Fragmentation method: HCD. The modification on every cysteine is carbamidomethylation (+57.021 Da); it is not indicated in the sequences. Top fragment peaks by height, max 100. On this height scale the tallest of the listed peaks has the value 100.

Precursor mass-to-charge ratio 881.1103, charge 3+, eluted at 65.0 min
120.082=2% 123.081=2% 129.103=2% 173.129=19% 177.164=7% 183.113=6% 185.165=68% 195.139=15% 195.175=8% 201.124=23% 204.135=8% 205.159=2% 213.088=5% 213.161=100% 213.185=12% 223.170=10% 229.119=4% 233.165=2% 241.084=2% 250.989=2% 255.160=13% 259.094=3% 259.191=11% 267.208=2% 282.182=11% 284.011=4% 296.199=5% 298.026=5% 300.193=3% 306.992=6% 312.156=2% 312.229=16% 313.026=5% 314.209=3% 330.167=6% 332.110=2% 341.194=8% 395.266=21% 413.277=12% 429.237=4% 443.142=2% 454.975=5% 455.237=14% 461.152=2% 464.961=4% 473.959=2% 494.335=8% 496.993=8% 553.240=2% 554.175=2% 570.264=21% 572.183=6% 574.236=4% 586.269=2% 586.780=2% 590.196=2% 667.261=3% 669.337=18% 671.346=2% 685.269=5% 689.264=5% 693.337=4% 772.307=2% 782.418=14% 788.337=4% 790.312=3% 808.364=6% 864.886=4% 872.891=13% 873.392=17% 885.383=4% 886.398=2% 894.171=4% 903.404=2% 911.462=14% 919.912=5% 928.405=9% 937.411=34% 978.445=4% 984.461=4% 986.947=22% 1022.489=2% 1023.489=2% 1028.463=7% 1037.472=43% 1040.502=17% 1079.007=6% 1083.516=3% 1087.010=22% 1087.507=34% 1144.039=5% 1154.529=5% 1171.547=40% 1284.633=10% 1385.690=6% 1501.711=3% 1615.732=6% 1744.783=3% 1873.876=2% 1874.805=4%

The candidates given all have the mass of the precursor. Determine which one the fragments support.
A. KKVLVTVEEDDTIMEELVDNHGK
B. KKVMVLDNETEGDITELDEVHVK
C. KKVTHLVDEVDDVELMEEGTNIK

A; KKVLVTVEEDDTIMEELVDNHGK.

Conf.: 90%
Ions assigned: b2++ at 129.103 | y2 at 204.135 | internal-VTV-H2O at 282.182 | internal-LVT-H2O at 296.199 | internal-VTV at 300.193 | internal-TVE-H2O at 312.156 | internal-VLV at 312.229 | internal-LVT at 314.209 | internal-TVE at 330.167 | internal-DDT at 332.110 | y3 at 341.194 | internal-VLVT at 413.277 | internal-VTVE at 429.237 | y4 at 455.237 | internal-EDDT at 461.152 | y5-NH3 at 553.240 | y5 at 570.264 | y10++ at 586.269 | y6 at 669.337 | y12++ at 693.337 | y7 at 782.418 | y14++ at 808.364 | y15++ at 872.891 | y15++ 13C at 873.392 | y8 at 911.462 | y16-H2O++ at 928.405 | y16++ at 937.411 | y17-NH3++ at 978.445 | y17++ at 986.947 | y9-H2O at 1022.489 | y9-NH3 at 1023.489 | y18-H2O++ at 1028.463 | y18++ at 1037.472 | y9 at 1040.502 | y19++ at 1087.010 | y19++ 13C at 1087.507 | y10-NH3 at 1154.529 | y10 at 1171.547 | y11 at 1284.633 | y12 at 1385.690 | y14 at 1615.732 | y15 at 1744.783